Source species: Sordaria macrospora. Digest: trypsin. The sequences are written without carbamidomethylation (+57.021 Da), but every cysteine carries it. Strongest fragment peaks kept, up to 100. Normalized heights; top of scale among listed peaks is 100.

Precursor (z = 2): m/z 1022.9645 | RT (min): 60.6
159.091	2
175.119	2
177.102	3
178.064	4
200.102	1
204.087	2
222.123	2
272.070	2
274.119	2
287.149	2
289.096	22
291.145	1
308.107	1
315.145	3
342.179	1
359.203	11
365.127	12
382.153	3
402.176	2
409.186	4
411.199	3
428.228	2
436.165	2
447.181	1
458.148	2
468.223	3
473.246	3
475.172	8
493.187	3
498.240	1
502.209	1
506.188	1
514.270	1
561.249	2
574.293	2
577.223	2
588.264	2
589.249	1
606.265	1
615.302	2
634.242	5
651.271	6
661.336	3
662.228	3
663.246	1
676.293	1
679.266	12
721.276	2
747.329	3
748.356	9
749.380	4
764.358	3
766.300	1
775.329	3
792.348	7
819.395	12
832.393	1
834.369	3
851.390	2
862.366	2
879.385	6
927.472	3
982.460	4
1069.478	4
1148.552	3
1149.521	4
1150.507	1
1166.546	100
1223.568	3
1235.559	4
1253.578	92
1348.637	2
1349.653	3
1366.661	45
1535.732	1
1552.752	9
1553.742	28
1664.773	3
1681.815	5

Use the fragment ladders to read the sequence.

Precursor m/z 1022.9645 at 2+ works out to 2043.914 Da neutral mass.

From the C-terminus, the y series, with water plus one proton (19.018) as its origin:
y1 175.119: +156.101 = R
y3 359.203: +184.084 = a gap (could be P + S, in either order)
y4 473.246: +114.043 = N
y5 574.293: +101.047 = T
y7 748.356: +174.063 = perhaps S + S
y8 819.395: +71.039 = A
y9 982.460: +163.065 = Y
y11 1166.546: +184.086 = a gap (could be P + S, in either order)
y12 1253.578: +87.032 = S
y13 1366.661: +113.083 = L/I
y14 1552.752: +186.091 = W
Delta mass, final y ion to intact peptide (MH+): 492.17 = a gap, not read here

The b-ion series, read from the N-terminus, with a start of 1.007 (one proton):
b ion 365.127: +364.120 = a gap, not read here
b ion 493.187: +128.060 = Q
b ion 679.266: +186.079 = W
b ion 792.348: +113.082 = L/I
b ion 879.385: +87.037 = S

Sequence with mass gaps: {364.120}QWLS{184.086}YA{174.063}TN{184.084}R. Any L could be I.

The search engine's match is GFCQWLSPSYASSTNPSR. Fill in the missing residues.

GFC[+57.0215] weighs 364.121, for the gap of 364.120.
PS weighs 184.085, for the gap of 184.086.
SS weighs 174.064, for the gap of 174.063.
PS weighs 184.085, for the gap of 184.084.
The peptide's calculated mass is 2043.911 Da.

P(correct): 0.99
Assignments: 159.091: imm. W; 175.119: y1; 177.102: a2; 287.149: int(QW-CO); 289.096: int(CQ); 308.107: int(FC); 315.145: int(QW); 342.179: y3-NH3; 359.203: y3; 365.127: b3; 428.228: int(QWL); 436.165: int(FCQ); 473.246: y4; 475.172: b4-H2O; 493.187: b4; 574.293: y5; 588.264: int(CQWL); 651.271: a5; 679.266: b5; 748.356: y7; 764.358: a6; 775.329: b6-NH3; 792.348: b6; 819.395: y8; 832.393: y15-NH3(2+); 851.390: a7; 879.385: b7; 982.460: y9; 1149.521: y11-NH3; 1166.546: y11; 1235.559: y12-H2O; 1253.578: y12; 1348.637: y13-H2O; 1366.661: y13; 1552.752: y14